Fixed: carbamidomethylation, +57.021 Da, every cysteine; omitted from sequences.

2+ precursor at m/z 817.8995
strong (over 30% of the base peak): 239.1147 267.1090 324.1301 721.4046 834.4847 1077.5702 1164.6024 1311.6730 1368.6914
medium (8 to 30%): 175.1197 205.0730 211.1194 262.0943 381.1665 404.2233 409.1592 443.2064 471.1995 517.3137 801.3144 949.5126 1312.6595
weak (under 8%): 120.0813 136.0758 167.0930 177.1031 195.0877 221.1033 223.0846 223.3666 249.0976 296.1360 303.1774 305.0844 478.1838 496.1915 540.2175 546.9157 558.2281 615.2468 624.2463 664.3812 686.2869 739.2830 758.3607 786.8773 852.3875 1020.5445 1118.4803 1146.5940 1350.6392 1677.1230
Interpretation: (fo)-THGFSGADLGFITQR
How sure: 90%
Modifications: formylation on the N-terminus
Elemental formula: C72H107N21O23
Monoisotopic mass: 1633.7849 Da
Error: -0.3 ppm
Share of listed intensity explained: 80%
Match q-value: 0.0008
Protein: CDC48 protein (SMACR_00109, A0A8S8ZNS3)
Protein's organism: Sordaria macrospora
Observed mass: 1633.784 Da
Fragment ions:
* 120.08 = immonium F
* 167.09 = internal HG-CO
* 175.12 = y1
* 195.09 = internal HG
* 239.11 = a2
* 249.10 = b2-H2O
* 267.11 = b2
* 296.14 = a3
* 303.18 = y2
* 324.13 = b3
* 404.22 = y3
* 443.21 = a4
* 471.20 = b4
* 517.31 = y4
* 540.22 = b5-H2O
* 558.23 = b5
* 615.25 = b6
* 664.38 = y5
* 686.29 = b7
* 721.40 = y6
* 801.31 = b8
* 834.48 = y7
* 949.51 = y8
* 1020.54 = y9
* 1077.57 = y10
* 1118.48 = b11
* 1146.59 = y11-H2O
* 1164.60 = y11
* 1311.67 = y12
* 1368.69 = y13

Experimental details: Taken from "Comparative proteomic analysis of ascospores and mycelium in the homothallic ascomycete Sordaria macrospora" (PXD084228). Species of origin: Sordaria macrospora. Recorded for this sample: genotype: wild type; medium: SWG medium. Digest: trypsin. Mass spectrometer: Q Exactive HF. Fragmentation method: HCD.